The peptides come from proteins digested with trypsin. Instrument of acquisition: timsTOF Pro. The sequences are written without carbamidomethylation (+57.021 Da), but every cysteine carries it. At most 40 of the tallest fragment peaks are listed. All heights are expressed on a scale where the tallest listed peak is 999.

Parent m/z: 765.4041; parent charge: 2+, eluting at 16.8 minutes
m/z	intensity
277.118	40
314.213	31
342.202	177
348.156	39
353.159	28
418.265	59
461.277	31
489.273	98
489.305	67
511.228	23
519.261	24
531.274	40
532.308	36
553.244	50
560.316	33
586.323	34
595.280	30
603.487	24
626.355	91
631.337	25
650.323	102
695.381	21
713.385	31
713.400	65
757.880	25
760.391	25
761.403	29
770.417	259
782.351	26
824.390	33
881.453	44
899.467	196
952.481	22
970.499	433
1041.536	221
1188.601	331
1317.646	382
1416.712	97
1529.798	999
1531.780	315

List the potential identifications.
LVEFAAEGSHAASLK
Est. probability: 99%
Runners-up: nothing close

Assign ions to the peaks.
[(277.118, "EF internal"), (314.213, "a3"), (342.202, "b3"), (348.156, "EFA internal"), (353.159, "GSHA internal"), (418.265, "y4"), (461.277, "a4"), (489.273, "b4"), (489.305, "y5"), (560.316, "b5"), (626.355, "y6"), (631.337, "b6"), (650.323, "y13-H2O(2+)"), (695.381, "y7-H2O"), (713.400, "y7"), (760.391, "b7"), (770.417, "y8"), (881.453, "y9-H2O"), (899.467, "y9"), (952.481, "y10-H2O"), (970.499, "y10"), (1041.536, "y11"), (1188.601, "y12"), (1317.646, "y13"), (1416.712, "y14"), (1529.798, "precursor")]

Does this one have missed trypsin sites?
None.